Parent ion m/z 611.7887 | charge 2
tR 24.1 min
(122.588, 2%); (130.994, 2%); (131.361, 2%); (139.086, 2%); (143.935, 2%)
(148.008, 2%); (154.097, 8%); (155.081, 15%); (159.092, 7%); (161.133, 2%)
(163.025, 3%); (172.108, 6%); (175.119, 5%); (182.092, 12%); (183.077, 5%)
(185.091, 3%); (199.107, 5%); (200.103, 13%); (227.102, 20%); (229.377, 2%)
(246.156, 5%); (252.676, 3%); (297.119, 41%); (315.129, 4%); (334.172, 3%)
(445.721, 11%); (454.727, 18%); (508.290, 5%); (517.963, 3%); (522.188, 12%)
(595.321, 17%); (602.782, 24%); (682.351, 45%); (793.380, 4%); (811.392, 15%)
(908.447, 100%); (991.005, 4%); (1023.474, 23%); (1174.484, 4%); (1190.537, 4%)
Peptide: QADPESSYVAR (very high, 99%)
Molecular formula: C51H79N15O20; Explained intensity: 82%; Backbone bonds with an ion: 8 of 10; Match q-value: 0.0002; Protein match: Phosphoribosyl-ATP pyrophosphatase (hisE, A0A2K8U5M0); Protein positions: 17-27; Organism: Candidatus Thiodictyon; Order not fixed by the main ion series: Q1-A2, Y8-V9
Fragment assignments: 172.108 a2, 175.119 y1, 182.092 b2-H2O, 183.077 b2-NH3, 199.107 internal-PE-CO, 200.103 b2, 227.102 internal-PE, 246.156 y2, 297.119 b3-H2O, 315.129 b3, 445.721 y8-H2O++, 454.727 y8++, 508.290 y4, 595.321 y5, 602.782 p-H2O++, 682.351 y6, 793.380 y7-H2O, 811.392 y7, 908.447 y8, 1023.474 y9

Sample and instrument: The material is from Candidatus Thiodictyon syntrophicum str. Cad16. Recorded for this sample: strain: Cad16T; genome: GCA_002813775.1; material: cells from in situ dialysis bag culture; medium: autotrophic Pfennig's medium II; setting: Lake Cadagno chemocline, in situ. The peptides come from proteins digested with trypsin. The peptide ions were fragmented by HCD; the mass spectrometer was Q Exactive.